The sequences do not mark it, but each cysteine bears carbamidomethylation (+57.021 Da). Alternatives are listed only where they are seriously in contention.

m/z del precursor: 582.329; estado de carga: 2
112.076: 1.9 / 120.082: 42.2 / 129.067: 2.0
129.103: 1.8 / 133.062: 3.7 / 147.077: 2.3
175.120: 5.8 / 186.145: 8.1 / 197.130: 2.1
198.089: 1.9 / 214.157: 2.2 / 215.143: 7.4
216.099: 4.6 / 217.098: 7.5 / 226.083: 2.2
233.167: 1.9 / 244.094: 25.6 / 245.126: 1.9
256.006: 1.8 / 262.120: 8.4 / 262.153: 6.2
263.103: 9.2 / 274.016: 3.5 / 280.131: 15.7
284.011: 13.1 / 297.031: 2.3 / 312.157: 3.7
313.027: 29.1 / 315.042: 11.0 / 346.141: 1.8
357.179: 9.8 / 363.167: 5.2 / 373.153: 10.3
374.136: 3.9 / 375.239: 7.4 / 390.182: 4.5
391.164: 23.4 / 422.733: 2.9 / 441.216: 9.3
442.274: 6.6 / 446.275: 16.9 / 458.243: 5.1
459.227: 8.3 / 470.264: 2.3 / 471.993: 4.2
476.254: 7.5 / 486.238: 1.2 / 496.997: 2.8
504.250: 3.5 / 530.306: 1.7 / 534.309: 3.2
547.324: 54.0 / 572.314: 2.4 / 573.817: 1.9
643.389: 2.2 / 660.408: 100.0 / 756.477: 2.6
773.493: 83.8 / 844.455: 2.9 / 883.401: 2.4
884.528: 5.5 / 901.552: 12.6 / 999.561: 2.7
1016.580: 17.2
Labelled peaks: 175.120 = y1, 262.153 = y2, 375.239 = y3, 446.275 = y4, 547.324 = y5, 660.408 = y6, 773.493 = y7, 901.552 = y8, 1016.580 = y9, 263.103 = b2, 391.164 = b3, 504.250 = b4, 245.126 = y2-17, 884.528 = y8-17, 442.274 = y8-18(2+), 999.561 = y9-17, 373.153 = b3-18, 374.136 = b3-17, 486.238 = b4-18, 363.167 = a3, 476.254 = a4, 573.817 = p-17(2+), 216.099 = int. N[+0.9840]Q-28, 244.094 = int. N[+0.9840]Q, 357.179 = int. N[+0.9840]QI, 470.264 = int. N[+0.9840]QIL, 120.082 = Imm-F
Candidates, best first:
* FN[+0.9840]QILTALSR 99%
Elemental formula: C52H86N14O16
Intensity explained: 71%
Backbone bonds with an ion: 9 of 9
From protein: Breast cancer anti-estrogen resistance protein 3 (BCAR3, O75815)
Residues: 804-813
Order taken from the database: none

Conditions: The sample comes from Homo sapiens. Enzyme: trypsin. The experiment used HCD for fragmentation.